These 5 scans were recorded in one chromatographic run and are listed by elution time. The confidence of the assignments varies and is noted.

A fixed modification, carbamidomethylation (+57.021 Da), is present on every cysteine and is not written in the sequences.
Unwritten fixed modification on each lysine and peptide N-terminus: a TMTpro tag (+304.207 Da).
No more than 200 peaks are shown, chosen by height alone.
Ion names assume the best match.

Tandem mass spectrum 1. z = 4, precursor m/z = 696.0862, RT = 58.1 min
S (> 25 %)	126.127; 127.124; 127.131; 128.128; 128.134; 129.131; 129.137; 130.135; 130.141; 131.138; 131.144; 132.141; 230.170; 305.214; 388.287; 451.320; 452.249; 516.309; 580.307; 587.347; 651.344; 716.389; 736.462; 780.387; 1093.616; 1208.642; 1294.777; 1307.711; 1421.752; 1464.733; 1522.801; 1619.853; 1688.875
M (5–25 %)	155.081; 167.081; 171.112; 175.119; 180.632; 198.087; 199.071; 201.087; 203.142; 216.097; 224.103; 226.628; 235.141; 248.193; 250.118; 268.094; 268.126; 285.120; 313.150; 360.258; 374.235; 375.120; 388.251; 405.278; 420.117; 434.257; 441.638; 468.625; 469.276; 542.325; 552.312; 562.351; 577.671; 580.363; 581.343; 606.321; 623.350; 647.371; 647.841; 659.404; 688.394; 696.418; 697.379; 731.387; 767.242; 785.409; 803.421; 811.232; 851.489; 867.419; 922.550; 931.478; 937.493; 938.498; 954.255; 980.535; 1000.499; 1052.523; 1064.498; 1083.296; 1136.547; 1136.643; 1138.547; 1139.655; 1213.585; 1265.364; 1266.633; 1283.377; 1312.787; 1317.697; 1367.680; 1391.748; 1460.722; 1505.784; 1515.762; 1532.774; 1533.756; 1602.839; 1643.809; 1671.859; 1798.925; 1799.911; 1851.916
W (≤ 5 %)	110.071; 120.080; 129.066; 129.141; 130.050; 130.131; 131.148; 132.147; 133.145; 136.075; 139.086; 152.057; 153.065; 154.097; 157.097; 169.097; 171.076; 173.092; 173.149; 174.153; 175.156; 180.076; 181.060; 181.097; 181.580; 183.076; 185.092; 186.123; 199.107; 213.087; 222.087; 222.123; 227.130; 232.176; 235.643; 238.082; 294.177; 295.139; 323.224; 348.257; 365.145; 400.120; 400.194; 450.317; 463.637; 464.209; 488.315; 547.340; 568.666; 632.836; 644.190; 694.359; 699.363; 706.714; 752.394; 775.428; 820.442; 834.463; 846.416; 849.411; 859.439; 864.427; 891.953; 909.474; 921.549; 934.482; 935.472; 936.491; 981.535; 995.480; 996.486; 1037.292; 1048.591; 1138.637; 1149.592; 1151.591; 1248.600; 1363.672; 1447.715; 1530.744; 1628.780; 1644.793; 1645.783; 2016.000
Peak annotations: 126.127 -> tag reporter, 127.124 -> tag reporter, 127.131 -> tag reporter, 128.128 -> tag reporter, 128.134 -> tag reporter, 129.131 -> tag reporter, 129.137 -> tag reporter, 129.141 -> tag reporter, 130.131 -> tag reporter, 130.135 -> tag reporter, 130.141 -> tag reporter, 131.138 -> tag reporter, 131.144 -> tag reporter, 131.148 -> tag reporter, 132.141 -> tag reporter, 132.147 -> tag reporter, 133.145 -> tag reporter, 171.112 -> int(PT-CO), 173.092 -> int(AE-CO), 175.119 -> y1, 181.097 -> int(PT-H2O), 183.076 -> int(AE-H2O), 198.087 -> int(SQ-H2O), 199.107 -> int(PT), 201.087 -> int(AE), 216.097 -> int(SQ), 295.139 -> int(PTN-H2O), 305.214 -> tag ion, 313.150 -> int(PTN), 452.249 -> b1, 516.309 -> b2-CH4SO, 552.312 -> a2, 562.351 -> int(KE), 580.307 -> b2, 587.347 -> b3-CH4SO, 623.350 -> a3, 651.344 -> b3, 716.389 -> b4-CH4SO, 736.462 -> y3, 752.394 -> a4, 780.387 -> b4, 803.421 -> b5-CH4SO, 834.463 -> y4-NH3, 849.411 -> b5-H2O, 851.489 -> y4, 867.419 -> b5, 931.478 -> b6-CH4SO, 980.535 -> y5, 981.535 -> y5 isotope, 995.480 -> b6, 1052.523 -> y16-H3PO4++, 1064.498 -> b7-H3PO4, 1093.616 -> y6, 1208.642 -> y7, 1307.711 -> y8, 1421.752 -> y9, 1505.784 -> y10-NH3, 1522.801 -> y10, 1602.839 -> y11-NH3, 1619.853 -> y11, 1688.875 -> y12-H3PO4
Candidates, best first:
  M(ox)QAESQS(ph)PTNVDLEDKER (prob. 98%)

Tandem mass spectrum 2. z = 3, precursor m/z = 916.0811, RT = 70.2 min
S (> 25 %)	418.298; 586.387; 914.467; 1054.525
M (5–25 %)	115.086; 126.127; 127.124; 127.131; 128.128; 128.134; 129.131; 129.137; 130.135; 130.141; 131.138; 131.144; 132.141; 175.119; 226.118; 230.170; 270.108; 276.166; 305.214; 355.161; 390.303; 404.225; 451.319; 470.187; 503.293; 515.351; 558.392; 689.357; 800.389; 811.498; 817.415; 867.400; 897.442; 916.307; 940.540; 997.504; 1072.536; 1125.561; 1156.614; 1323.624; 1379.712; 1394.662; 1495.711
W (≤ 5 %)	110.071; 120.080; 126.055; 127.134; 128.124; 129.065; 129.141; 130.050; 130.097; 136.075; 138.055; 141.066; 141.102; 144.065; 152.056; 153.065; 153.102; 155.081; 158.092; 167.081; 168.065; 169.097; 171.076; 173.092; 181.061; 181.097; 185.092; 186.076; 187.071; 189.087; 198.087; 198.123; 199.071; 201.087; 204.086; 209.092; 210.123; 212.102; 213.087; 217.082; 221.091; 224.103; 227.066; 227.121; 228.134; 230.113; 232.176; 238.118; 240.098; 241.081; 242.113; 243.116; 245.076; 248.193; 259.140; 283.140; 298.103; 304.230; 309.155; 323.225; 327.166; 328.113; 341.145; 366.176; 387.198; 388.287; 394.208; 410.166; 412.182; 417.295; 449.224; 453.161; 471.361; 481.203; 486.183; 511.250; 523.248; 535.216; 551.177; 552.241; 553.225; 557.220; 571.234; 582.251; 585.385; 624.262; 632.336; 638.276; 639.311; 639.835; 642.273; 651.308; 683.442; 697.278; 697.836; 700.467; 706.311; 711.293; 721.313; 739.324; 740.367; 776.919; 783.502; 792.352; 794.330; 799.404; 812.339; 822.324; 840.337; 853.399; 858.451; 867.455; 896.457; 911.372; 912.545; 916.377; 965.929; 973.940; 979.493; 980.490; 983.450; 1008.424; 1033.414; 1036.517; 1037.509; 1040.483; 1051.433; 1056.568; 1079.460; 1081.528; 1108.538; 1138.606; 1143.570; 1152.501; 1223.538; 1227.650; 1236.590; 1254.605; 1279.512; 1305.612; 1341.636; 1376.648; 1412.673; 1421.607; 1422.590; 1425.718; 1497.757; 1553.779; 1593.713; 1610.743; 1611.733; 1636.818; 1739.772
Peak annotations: 126.127 -> tag reporter, 127.124 -> tag reporter, 127.131 -> tag reporter, 127.134 -> tag reporter, 128.124 -> tag reporter, 128.128 -> tag reporter, 128.134 -> tag reporter, 129.065 -> int(AG), 129.131 -> tag reporter, 129.137 -> tag reporter, 129.141 -> tag reporter, 130.135 -> tag reporter, 130.141 -> tag reporter, 131.138 -> tag reporter, 131.144 -> tag reporter, 132.141 -> tag reporter, 141.102 -> int(PA-CO), 158.092 -> y1-NH3, 169.097 -> int(PA), 173.092 -> int(EA-CO), 175.119 -> y1, 187.071 -> int(GE), 189.087 -> int(SE-CO), 198.123 -> int(PQ-CO), 199.071 -> int(SE-H2O), 201.087 -> int(EA), 212.102 -> int(QT-H2O), 217.082 -> int(SE), 226.118 -> int(PQ), 227.066 -> int(ED-H2O), 227.121 -> int(PQ) isotope, 228.134 -> int(VQ), 230.113 -> int(QT), 245.076 -> int(ED), 259.140 -> y2-NH3, 276.166 -> y2, 283.140 -> int(PQG), 305.214 -> tag ion, 355.161 -> int(PQE), 387.198 -> y3-NH3, 390.303 -> a1, 394.208 -> int(PAPQ), 404.225 -> y3, 412.182 -> int(PQGE), 418.298 -> b1, 449.224 -> y8-NH3++, 470.187 -> int(PQED), 503.293 -> y4, 511.250 -> int(PQGEV), 515.351 -> b2, 523.248 -> int(PAPQE), 558.392 -> a3, 586.387 -> b3, 632.336 -> y5, 638.276 -> int(PAPQED), 639.311 -> int(PQGEVQ), 683.442 -> b4, 689.357 -> y6, 783.502 -> a5, 799.404 -> y7-H2O, 800.389 -> y7-NH3, 811.498 -> b5, 817.415 -> y7, 896.457 -> y8-H2O, 897.442 -> y8-NH3, 912.545 -> a6, 914.467 -> y8, 940.540 -> b6, 997.504 -> y9-H3PO4, 1054.525 -> y10-H3PO4, 1125.561 -> y11-H3PO4, 1138.606 -> b8-H3PO4, 1152.501 -> y10, 1223.538 -> y11, 1236.590 -> b8, 1254.605 -> y12-H3PO4, 1341.636 -> y13-H3PO4, 1376.648 -> b10-H2O, 1394.662 -> b10, 1412.673 -> y14-H3PO4, 1421.607 -> y13-H2O, 1422.590 -> y13-NH3, 1425.718 -> b11-H3PO4, 1553.779 -> b13-H3PO4
Candidates, best first:
  LPAPQEDT(ph)ASEAGT(ph)PQGEVQTR (prob. 65%)
  LPAPQEDTAS(ph)EAGT(ph)PQGEVQTR (prob. 30%)

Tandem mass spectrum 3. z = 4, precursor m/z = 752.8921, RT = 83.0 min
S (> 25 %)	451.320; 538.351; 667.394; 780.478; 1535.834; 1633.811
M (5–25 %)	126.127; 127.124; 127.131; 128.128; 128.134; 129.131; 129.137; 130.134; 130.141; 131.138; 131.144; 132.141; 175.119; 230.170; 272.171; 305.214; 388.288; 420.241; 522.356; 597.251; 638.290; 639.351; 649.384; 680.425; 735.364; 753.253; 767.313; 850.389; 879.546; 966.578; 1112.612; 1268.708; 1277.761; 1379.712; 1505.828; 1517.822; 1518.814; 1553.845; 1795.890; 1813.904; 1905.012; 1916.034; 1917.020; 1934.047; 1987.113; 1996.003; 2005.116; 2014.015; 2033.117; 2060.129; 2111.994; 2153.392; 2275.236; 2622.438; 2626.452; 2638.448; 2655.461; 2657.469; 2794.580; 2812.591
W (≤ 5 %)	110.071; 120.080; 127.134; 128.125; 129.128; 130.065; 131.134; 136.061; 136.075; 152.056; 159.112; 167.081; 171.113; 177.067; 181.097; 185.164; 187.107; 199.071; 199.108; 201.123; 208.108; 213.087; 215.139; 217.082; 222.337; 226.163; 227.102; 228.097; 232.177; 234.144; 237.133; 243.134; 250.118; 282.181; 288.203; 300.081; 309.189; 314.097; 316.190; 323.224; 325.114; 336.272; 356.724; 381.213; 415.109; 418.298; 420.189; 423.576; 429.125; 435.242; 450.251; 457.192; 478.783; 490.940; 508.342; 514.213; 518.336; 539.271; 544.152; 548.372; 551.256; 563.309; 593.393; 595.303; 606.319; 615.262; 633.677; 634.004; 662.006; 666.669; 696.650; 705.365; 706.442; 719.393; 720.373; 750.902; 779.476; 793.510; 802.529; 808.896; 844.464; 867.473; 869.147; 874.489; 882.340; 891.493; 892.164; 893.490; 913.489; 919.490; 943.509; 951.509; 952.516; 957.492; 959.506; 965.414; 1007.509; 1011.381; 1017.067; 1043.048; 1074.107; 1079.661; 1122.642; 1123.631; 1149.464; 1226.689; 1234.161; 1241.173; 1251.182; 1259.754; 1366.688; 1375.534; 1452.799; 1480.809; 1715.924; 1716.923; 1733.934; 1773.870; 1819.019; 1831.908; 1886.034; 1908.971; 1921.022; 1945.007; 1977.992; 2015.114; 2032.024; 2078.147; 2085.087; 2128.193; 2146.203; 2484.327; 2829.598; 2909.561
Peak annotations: 126.127 -> tag reporter, 127.124 -> tag reporter, 127.131 -> tag reporter, 127.134 -> tag reporter, 128.125 -> tag reporter, 128.128 -> tag reporter, 128.134 -> tag reporter, 129.128 -> tag reporter, 129.131 -> tag reporter, 129.137 -> tag reporter, 130.134 -> tag reporter, 130.141 -> tag reporter, 131.134 -> tag reporter, 131.138 -> tag reporter, 131.144 -> tag reporter, 132.141 -> tag reporter, 226.163 -> y1++, 305.214 -> tag ion, 451.320 -> y1, 478.783 -> b6++, 518.336 -> b2, 538.351 -> y2, 649.384 -> y3-H2O, 667.394 -> y3, 780.478 -> y4, 879.546 -> y5, 966.578 -> y6, 1079.661 -> y7, 1112.612 -> b8-H3PO4, 1259.754 -> y9-H2O, 1268.708 -> b9-H3PO4, 1277.761 -> y9, 1366.688 -> b9, 1452.799 -> b11-H3PO4, 1633.811 -> b12-H3PO4, 1831.908 -> b14-H3PO4, 1945.007 -> b15-H3PO4, 2032.024 -> b16-H3PO4, 2111.994 -> b16-H2O
Candidates, best first:
  GRLPNNSS(ph)RPST(ph)PTISVLESK (prob. 40%)
  GRLPNNS(ph)SRPST(ph)PTISVLESK (prob. 30%)
  GRLPNNSS(ph)RPS(ph)TPTISVLESK (prob. 10%)
  GRLPNNS(ph)SRPS(ph)TPTISVLESK (prob. 5%)

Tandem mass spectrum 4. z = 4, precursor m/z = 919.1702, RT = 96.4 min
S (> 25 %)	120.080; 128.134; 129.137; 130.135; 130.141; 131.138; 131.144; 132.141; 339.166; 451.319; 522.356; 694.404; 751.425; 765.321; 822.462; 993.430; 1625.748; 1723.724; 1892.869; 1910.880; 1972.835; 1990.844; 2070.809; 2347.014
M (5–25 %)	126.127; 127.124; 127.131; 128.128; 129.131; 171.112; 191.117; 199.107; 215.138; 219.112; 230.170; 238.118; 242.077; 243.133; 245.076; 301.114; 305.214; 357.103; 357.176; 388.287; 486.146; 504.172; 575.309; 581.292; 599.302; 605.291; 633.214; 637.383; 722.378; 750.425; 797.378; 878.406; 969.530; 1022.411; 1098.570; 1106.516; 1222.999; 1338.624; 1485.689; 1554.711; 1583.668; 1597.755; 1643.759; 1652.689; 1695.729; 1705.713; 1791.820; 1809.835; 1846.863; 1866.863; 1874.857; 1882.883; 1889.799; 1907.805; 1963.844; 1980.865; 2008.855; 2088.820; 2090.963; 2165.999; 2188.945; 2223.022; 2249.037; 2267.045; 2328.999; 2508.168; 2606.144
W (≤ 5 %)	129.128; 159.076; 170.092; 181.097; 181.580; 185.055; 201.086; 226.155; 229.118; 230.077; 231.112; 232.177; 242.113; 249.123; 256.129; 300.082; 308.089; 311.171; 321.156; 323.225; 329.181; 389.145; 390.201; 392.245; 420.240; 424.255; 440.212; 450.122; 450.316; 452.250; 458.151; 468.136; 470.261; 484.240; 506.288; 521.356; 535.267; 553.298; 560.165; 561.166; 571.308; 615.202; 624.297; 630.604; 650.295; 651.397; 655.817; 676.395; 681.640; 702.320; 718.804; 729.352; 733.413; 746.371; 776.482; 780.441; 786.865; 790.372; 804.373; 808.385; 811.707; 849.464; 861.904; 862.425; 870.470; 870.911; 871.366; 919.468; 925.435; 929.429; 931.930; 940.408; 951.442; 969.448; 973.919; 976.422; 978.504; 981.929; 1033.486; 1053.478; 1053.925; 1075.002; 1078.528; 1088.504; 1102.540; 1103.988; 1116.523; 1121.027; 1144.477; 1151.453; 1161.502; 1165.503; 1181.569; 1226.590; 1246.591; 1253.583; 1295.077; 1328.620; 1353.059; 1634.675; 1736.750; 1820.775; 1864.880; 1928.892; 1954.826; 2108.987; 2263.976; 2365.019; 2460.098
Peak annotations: 120.080 -> immonium F, 126.127 -> tag reporter, 127.124 -> tag reporter, 127.131 -> tag reporter, 128.128 -> tag reporter, 128.134 -> tag reporter, 129.128 -> tag reporter, 129.131 -> tag reporter, 129.137 -> tag reporter, 130.135 -> tag reporter, 130.141 -> tag reporter, 131.138 -> tag reporter, 131.144 -> tag reporter, 132.141 -> tag reporter, 159.076 -> int(SA), 171.112 -> int(TP-CO), 181.097 -> int(TP-H2O), 191.117 -> int(FA-CO), 199.107 -> int(TP), 215.138 -> int(TL), 219.112 -> int(FA), 230.077 -> int(GGD), 238.118 -> int(SAP-H2O), 243.133 -> int(LE), 245.076 -> int(DE), 256.129 -> int(SAP), 301.114 -> int(AGGD), 305.214 -> tag ion, 357.176 -> int(TPTG), 390.201 -> int(LEF), 392.245 -> b1, 451.319 -> y1, 470.261 -> int(PTGTL), 506.288 -> b2, 522.356 -> y2, 575.309 -> b3-H3PO4, 599.302 -> int(PTGTLE), 605.291 -> b8-H3PO4++, 637.383 -> y3, 676.395 -> y4-H2O, 694.404 -> y4, 718.804 -> b9++, 722.378 -> b4-H3PO4, 733.413 -> y5-H2O, 751.425 -> y5, 786.865 -> b11-H3PO4++, 822.462 -> y6, 870.911 -> b13-H3PO4++, 871.366 -> b12++, 969.530 -> y7, 1022.411 -> b6, 1053.478 -> b7-H3PO4, 1053.925 -> b15++, 1098.570 -> y8, 1103.988 -> b17-H3PO4++, 1151.453 -> b7, 1222.999 -> b19-H2O++, 1253.583 -> y21-NH3++, 1338.624 -> b9-H3PO4, 1353.059 -> b21++, 1485.689 -> b10-H3PO4, 1583.668 -> b10, 1643.759 -> b12-H3PO4, 1652.689 -> b11-H2O, 1723.724 -> b12-H2O, 1820.775 -> b13-H2O, 1907.805 -> b14-H3PO4, 2008.855 -> b15-H3PO4, 2088.820 -> b15-H2O, 2263.976 -> b18-H3PO4, 2365.019 -> b19-H3PO4
Candidates, best first:
  SNS(ph)FSDEREFSAPS(ph)TPTGTLEFAGGDAK (prob. 35%)
  SNS(ph)FSDEREFSAPST(ph)PTGTLEFAGGDAK (prob. 20%)
  SNS(ph)FSDEREFSAPSTPT(ph)GTLEFAGGDAK (prob. 10%)
  SNS(ph)FSDEREFS(ph)APSTPTGTLEFAGGDAK (prob. 5%)
  none of these (prob. 30%)

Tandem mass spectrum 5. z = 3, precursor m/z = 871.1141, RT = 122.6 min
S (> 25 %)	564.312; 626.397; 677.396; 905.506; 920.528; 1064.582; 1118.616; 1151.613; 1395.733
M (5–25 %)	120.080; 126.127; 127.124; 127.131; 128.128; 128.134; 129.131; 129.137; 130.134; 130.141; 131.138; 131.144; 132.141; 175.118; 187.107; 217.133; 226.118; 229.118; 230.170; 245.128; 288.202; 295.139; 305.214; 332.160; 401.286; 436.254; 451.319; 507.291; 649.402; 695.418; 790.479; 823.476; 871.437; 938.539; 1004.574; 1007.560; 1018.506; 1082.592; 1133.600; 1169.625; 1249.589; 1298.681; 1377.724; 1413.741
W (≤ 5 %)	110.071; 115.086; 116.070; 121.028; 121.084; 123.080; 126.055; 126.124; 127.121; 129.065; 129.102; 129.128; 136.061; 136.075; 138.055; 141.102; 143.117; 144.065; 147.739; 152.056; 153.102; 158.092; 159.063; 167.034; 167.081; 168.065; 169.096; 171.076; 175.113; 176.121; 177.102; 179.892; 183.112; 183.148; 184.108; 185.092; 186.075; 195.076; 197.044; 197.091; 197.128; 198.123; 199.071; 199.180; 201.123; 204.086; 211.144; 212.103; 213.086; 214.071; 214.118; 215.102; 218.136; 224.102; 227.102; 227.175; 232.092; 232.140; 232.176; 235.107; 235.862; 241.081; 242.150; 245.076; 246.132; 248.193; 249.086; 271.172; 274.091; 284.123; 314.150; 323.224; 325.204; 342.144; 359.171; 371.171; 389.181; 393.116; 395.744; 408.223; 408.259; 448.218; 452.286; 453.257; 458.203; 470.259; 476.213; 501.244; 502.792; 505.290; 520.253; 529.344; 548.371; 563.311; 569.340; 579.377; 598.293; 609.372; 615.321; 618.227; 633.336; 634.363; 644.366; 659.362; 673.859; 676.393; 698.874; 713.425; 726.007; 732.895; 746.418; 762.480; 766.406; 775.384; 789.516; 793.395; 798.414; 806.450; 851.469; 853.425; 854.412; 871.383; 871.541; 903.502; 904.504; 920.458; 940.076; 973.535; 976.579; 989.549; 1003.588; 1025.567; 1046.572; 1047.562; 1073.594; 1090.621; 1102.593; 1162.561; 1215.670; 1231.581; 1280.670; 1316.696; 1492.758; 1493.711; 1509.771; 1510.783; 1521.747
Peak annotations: 120.080 -> immonium F, 121.084 -> immonium F isotope, 126.124 -> tag reporter, 126.127 -> tag reporter, 127.121 -> tag reporter, 127.124 -> tag reporter, 127.131 -> tag reporter, 128.128 -> tag reporter, 128.134 -> tag reporter, 129.065 -> int(AG), 129.128 -> tag reporter, 129.131 -> tag reporter, 129.137 -> tag reporter, 130.134 -> tag reporter, 130.141 -> tag reporter, 131.138 -> tag reporter, 131.144 -> tag reporter, 132.141 -> tag reporter, 158.092 -> y1-NH3, 167.081 -> int(SP-H2O), 175.118 -> y1, 176.121 -> y1 isotope, 184.108 -> int(NP-CO), 185.092 -> int(SP), 187.107 -> int(DV-CO), 198.123 -> int(PQ-CO), 199.180 -> int(IL-CO), 201.123 -> int(LD-CO), 212.103 -> int(NP), 214.118 -> int(VN), 215.102 -> int(DV), 217.133 -> int(PF-CO), 218.136 -> int(PF-CO) isotope, 226.118 -> int(PQ), 227.175 -> int(IL), 229.118 -> int(LD), 232.092 -> int(SGS), 235.107 -> int(FS), 242.150 -> int(QL), 245.128 -> int(PF), 246.132 -> int(PF) isotope, 271.172 -> y2-NH3, 288.202 -> y2, 305.214 -> tag ion, 314.150 -> int(PFS-H2O), 332.160 -> int(PFS), 359.171 -> int(NPF), 389.181 -> int(PFSG), 393.116 -> int(PQS(ph)), 401.286 -> y3, 408.259 -> a1, 436.254 -> b1, 452.286 -> int(PQLI), 476.213 -> int(PFSGS), 501.244 -> y8-NH3++, 507.291 -> b2, 529.344 -> y4, 564.312 -> b3, 609.372 -> y5-NH3, 618.227 -> int(PQS(ph)PQ), 626.397 -> y5, 649.402 -> a4, 677.396 -> b4, 695.418 -> y6-H3PO4, 762.480 -> a5, 775.384 -> y6-H2O, 790.479 -> b5, 793.395 -> y6, 823.476 -> y7-H3PO4, 905.506 -> b6, 920.528 -> y8-H3PO4, 976.579 -> a7, 1004.574 -> b7, 1007.560 -> y9-H3PO4, 1018.506 -> y8, 1064.582 -> y10-H3PO4, 1090.621 -> a8, 1118.616 -> b8, 1151.613 -> y11-H3PO4, 1162.561 -> y10, 1215.670 -> b9, 1231.581 -> y11-H2O, 1249.589 -> y11, 1298.681 -> y12-H3PO4, 1395.733 -> y13-H3PO4, 1493.711 -> y13, 1509.771 -> y14-H3PO4, 1510.783 -> y14-H3PO4 isotope
Candidates, best first:
  MAGILDVNPFSGSPQS(ph)PQLIR (prob. 99%)

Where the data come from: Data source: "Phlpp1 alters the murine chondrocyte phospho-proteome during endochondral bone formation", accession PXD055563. The biological source of the sample is Mus musculus. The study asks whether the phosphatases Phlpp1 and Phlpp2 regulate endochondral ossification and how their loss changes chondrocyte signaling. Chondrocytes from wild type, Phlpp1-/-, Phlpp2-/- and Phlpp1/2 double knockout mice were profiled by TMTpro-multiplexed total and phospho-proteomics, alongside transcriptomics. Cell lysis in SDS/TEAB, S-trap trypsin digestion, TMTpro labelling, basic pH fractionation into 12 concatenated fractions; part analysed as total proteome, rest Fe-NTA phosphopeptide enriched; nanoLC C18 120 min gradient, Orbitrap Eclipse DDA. The sample was digested using trypsin.